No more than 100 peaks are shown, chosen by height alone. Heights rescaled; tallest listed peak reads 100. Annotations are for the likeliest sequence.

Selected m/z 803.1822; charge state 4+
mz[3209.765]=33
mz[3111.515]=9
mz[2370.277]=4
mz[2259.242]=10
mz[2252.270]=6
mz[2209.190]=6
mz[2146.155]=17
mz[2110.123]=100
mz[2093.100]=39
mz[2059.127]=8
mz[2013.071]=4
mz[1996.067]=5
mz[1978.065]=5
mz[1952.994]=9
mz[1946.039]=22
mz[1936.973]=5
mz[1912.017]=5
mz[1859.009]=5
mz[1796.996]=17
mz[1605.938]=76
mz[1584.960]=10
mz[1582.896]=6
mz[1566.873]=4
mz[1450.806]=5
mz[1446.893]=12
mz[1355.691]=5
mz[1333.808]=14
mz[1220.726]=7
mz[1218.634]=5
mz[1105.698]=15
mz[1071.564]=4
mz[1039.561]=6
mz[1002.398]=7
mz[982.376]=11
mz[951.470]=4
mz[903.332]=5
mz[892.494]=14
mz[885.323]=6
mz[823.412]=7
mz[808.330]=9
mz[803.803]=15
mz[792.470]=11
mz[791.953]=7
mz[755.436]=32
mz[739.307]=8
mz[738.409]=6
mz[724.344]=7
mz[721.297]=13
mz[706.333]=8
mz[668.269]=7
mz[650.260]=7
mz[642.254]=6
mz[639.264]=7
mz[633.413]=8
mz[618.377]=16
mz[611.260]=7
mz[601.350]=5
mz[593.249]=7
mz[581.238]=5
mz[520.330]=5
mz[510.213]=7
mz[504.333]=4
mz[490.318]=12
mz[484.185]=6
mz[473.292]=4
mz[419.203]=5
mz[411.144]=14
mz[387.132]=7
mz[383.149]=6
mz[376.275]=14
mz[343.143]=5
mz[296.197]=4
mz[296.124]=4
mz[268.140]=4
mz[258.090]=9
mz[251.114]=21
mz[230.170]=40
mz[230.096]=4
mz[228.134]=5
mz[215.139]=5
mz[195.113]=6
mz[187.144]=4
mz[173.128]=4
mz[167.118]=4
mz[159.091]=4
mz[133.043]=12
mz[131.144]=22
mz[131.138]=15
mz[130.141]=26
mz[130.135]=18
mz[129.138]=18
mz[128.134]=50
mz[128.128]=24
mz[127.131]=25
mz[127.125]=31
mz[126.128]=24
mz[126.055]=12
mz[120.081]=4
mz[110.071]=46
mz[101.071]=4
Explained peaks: {"376.275": "y(1)", "520.330": "y(3)", "633.413": "y(4)", "1105.698": "y(6)", "1220.726": "y(7)", "1333.808": "y(8)", "1446.893": "y(9)", "1859.009": "y(12)", "1946.039": "y(13)", "2059.127": "y(14)", "2146.155": "y(15)", "2259.242": "y(16)", "251.114": "b(2)", "411.144": "b(3)", "510.213": "b(4)", "611.260": "b(5)", "724.344": "b(6)", "823.412": "b(7)", "951.470": "b(8)", "593.249": "b(5)-H2O", "706.333": "b(6)-H2O", "383.149": "a(3)", "101.071": "imm(Q)", "110.071": "imm(H)", "133.043": "imm(C(cam))", "230.170": "cleaved tag", "126.128": "reporter", "127.125": "reporter", "127.131": "reporter", "128.128": "reporter", "128.134": "reporter", "129.138": "reporter", "130.135": "reporter", "130.141": "reporter", "131.138": "reporter", "131.144": "reporter"}
Peptide: (ac)-AHC(cam)VTLVQLSISC(cam)DHLIDK(tmt)DIGSK(tmt)
ID confidence: 0.99
Modifications: acetylation on the N-terminus, carbamidomethylation on C3, carbamidomethylation on C13, a TMT 6/10/11-plex tag on K19 and a TMT 6/10/11-plex tag on K24; Chemical formula: C133[13C]8H235N35[15N]2O43S2; Calculated mass: 3208.6990 Da; Share of listed intensity explained: 46%; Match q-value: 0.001; Protein match: Copine-1 (CPNE1, Q99829); Measured neutral mass: 3208.700 Da; Residues whose order the peaks leave open: A1-H2, C13-H15, K19-D20, G22-S23

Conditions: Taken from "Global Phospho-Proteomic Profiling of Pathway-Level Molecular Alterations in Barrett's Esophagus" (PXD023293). Organism: Homo sapiens. Conditions of this sample: material: esophageal biopsy; multiplexed: Barrett's esophagus, paired adjacent normal and non-Barrett's control biopsies. Proteolysis: trypsin. The measurements were made on Q Exactive HF-X. Peaks come from MaxQuant's processed lists, in which most multiply charged fragments are given as 1+.